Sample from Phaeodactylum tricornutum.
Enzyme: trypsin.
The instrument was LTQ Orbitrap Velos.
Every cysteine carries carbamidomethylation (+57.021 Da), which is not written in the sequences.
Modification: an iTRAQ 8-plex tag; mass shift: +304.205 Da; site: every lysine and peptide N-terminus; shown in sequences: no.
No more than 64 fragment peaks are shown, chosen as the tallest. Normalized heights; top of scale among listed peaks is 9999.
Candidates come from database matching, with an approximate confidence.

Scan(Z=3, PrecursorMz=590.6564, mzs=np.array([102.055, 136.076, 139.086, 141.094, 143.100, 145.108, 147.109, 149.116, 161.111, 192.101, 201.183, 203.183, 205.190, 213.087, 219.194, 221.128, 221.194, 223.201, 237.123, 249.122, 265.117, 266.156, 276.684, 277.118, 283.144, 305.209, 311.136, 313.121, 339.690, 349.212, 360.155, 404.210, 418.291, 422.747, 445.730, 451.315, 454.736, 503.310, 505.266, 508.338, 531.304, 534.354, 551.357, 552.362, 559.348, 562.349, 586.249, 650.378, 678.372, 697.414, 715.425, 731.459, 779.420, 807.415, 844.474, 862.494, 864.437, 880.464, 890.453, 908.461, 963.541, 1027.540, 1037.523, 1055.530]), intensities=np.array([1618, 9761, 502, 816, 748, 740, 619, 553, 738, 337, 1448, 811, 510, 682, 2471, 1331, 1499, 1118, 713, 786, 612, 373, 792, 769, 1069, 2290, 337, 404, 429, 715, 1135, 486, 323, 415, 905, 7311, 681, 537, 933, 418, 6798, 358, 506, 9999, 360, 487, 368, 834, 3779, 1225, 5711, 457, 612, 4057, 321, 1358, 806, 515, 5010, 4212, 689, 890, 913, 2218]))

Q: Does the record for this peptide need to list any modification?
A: The answer is no.

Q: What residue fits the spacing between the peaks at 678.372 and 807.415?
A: The two peaks differ by 129.043; this matches glutamate (E), residue mass 129.043.

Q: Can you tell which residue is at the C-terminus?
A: Lysine, i.e. K.

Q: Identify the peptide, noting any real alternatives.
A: PEFETFYTK [0.99]

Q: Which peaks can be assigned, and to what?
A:
| m/z | ion |
|---|---|
| 102.055 | immonium E |
| 136.076 | immonium Y |
| 221.128 | int. TF-28 |
| 237.123 | int. YT-28 |
| 249.122 | int. TF |
| 265.117 | int. YT |
| 276.684 | y2^2 |
| 277.118 | int. EF |
| 283.144 | int. FY-28 |
| 305.209 | tag ion |
| 311.136 | int. FY |
| 349.212 | y3-18^2 |
| 422.747 | y4-18^2 |
| 451.315 | y1 |
| 503.310 | a2 |
| 531.304 | b2 |
| 534.354 | y2-18 |
| 552.362 | y2 |
| 650.378 | a3 |
| 678.372 | b3 |
| 697.414 | y3-18 |
| 715.425 | y3 |
| 779.420 | a4 |
| 807.415 | b4 |
| 844.474 | y4-18 |
| 862.494 | y4 |
| 880.464 | a5 |
| 890.453 | b5-18 |
| 908.461 | b5 |
| 963.541 | y5 |
| 1027.540 | a6 |
| 1037.523 | b6-18 |
| 1055.530 | b6 |

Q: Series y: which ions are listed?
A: y1, y2, y3, y4 and y5.

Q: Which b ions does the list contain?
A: b2, b3, b4, b5 and b6.